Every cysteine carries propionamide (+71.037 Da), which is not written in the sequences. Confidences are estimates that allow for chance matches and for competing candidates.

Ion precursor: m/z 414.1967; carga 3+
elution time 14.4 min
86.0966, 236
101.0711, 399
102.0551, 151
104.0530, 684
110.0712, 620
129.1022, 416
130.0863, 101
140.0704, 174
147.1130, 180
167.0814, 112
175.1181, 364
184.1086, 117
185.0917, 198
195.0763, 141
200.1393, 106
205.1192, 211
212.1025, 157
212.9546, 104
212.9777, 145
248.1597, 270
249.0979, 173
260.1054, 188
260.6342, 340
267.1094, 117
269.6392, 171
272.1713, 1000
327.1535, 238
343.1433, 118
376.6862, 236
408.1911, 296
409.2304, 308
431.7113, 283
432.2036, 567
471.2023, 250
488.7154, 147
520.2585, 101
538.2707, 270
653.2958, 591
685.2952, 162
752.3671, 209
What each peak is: {"y1": 175.12, "y2": 272.17, "y3": 409.23, "y3^2": 205.12, "y4": 538.27, "y4^2": 269.64, "y5": 653.30, "y5^2": 327.15, "y6": 752.37, "y6^2": 376.69, "y4-H2O": 520.26, "y4-H2O^2": 260.63, "y7-H2O^2": 431.71, "y7-NH3^2": 432.20, "b2-H2O": 212.10, "b3-H2O": 343.14, "b4-H2O": 471.20, "b6-H2O": 685.30, "a1": 101.07, "parent-H2O^3": 408.19, "internal EH-H2O": 249.10, "internal MQ": 260.11, "internal EH": 267.11, "imm E": 102.06, "imm M": 104.05, "imm H": 110.07}
Best hit: QTMQVDEHPR, secure, 99%
Precursor error: +1.3 ppm
Backbone bonds with an ion: 6 of 9
Residues the ladder does not order: Q1-Q4

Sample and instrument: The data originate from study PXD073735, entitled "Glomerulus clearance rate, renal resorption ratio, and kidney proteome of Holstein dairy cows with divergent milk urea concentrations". The analysed material came from Bos taurus. Protease for the digest: trypsin. Spectra were acquired on Q Exactive HF.